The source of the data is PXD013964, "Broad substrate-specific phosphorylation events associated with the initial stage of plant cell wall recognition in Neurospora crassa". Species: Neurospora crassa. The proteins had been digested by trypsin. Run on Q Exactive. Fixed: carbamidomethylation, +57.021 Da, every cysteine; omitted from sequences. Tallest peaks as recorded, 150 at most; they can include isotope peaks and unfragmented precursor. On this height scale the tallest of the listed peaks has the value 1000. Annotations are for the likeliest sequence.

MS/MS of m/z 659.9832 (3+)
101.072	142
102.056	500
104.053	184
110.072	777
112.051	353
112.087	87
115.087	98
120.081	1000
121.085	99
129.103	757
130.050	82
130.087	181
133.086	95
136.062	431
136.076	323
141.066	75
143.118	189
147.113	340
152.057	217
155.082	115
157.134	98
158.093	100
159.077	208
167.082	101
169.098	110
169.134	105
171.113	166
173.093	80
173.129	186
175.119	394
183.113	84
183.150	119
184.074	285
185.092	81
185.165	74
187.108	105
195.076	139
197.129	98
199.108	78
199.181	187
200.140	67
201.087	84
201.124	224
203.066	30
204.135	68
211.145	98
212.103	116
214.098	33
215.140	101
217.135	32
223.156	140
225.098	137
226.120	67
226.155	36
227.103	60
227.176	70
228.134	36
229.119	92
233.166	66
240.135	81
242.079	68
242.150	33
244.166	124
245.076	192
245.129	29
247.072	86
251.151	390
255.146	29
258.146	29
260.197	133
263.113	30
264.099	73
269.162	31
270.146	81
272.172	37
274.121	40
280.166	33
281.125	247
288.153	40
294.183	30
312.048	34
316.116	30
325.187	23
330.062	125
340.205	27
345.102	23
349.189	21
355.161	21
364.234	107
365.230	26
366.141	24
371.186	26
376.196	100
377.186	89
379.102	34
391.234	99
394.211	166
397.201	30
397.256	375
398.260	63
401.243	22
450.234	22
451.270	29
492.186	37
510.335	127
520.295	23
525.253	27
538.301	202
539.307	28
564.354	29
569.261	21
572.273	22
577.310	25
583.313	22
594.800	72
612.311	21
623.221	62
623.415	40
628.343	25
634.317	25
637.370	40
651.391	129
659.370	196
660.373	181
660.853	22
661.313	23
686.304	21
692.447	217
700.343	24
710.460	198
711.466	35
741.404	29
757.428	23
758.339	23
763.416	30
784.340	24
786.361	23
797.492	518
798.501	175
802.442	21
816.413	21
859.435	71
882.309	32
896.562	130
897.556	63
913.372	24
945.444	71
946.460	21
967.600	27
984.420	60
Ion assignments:
102.056: imm. E
104.053: imm. M
110.072: imm. H
129.103: y1-H2O
130.087: y1-NH3
147.113: y1
195.076: b2-NH3
212.103: b2
240.135: int(AVS-H2O)
258.146: int(AVS)
260.197: y2
281.125: b3-H3PO4
316.116: int(DEA)
364.234: int(LLH)
379.102: b3
394.211: b4-H3PO4
397.256: y3
398.260: y3 isotope
401.243: int(SSLL)
451.270: int(SLLH)
492.186: b4
510.335: y4
525.253: b5-H3PO4
623.221: b5
692.447: y6-H2O
710.460: y6
711.466: y6 isotope
784.340: b8-H3PO4
797.492: y7
798.501: y7 isotope
882.309: b8
896.562: y8
913.372: b9-H3PO4
967.600: y9
984.420: b10-H3PO4
Rank 1: NPS[Phospho]LMGSDEAVSSLLHLK
Conf.: 99%
Formula: C81H137N22O31PS; Precursor mass error: -0.0 ppm; Matched intensity: 35%; Bond coverage: 13 of 17; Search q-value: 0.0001; Organism: Neurospora crassa; Precursor neutral mass: 1976.928 Da; Order not fixed by the main ion series: N1-P2, G6-D8, S13-L14